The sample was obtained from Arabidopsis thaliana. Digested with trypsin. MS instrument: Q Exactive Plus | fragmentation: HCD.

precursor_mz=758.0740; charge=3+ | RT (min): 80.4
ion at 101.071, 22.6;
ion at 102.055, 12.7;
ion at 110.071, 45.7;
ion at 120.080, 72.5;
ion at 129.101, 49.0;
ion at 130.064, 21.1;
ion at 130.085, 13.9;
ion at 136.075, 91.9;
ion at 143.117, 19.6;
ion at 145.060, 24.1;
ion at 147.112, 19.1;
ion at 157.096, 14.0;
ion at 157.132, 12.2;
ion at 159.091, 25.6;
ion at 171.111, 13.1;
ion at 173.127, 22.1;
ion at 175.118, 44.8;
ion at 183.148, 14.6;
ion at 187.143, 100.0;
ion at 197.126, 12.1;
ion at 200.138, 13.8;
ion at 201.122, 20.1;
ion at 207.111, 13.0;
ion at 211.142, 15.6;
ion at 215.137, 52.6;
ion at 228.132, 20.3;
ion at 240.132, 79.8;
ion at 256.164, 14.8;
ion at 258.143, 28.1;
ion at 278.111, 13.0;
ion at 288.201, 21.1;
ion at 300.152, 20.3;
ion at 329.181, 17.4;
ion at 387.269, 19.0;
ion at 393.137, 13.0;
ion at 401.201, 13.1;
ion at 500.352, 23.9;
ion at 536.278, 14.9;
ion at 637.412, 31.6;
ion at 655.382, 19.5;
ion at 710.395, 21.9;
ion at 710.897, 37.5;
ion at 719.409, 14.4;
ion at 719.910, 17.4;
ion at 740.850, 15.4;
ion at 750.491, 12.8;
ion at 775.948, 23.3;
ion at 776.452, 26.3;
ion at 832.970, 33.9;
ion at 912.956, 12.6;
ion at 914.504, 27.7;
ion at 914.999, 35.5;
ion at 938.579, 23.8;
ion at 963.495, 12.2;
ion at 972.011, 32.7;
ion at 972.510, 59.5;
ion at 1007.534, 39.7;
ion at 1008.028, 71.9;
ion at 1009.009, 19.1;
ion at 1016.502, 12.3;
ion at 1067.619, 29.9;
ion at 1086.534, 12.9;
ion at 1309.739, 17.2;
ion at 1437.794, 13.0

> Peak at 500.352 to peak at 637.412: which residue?
The residue mass of histidine (H) is 137.059, which matches the gap of 137.060.

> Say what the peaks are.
{"175.118": "y(1) +R", "288.201": "y(2) +L", "387.269": "y(3) +V", "500.352": "y(4) +L", "637.412": "y(5) +H", "750.491": "y(6) +L", "938.579": "y(8) +ST", "1067.619": "y(9) +E", "1309.739": "y(10) +K[+114.0429]", "655.382": "y(10)(2+)", "1437.794": "y(11) +Q", "719.409": "y(11)(2+)", "775.948": "y(12)(2+) +I", "832.970": "y(13)(2+) +N", "914.504": "y(14)(2+) +Y", "972.011": "y(15)(2+) +D", "215.137": "b(2) +TL", "710.395": "y(11)-H2O(2+)", "710.897": "y(11)-NH3(2+)", "963.495": "y(15)-NH3(2+)", "197.126": "b(2)-H2O", "187.143": "a(2)", "200.138": "internal NI-CO", "228.132": "internal NI", "278.111": "internal YN", "393.137": "internal DYN", "101.071": "Imm-Q", "102.055": "Imm-E", "110.071": "Imm-H", "136.075": "Imm-Y", "719.910": "y(11)(2+) M+1", "776.452": "y(12)(2+) M+1", "914.999": "y(14)(2+) M+1", "972.510": "y(15)(2+) M+1"}

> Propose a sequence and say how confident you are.
TLDDYNIQK[+114.0429]ESTLHLVLR
Est. probability: 90%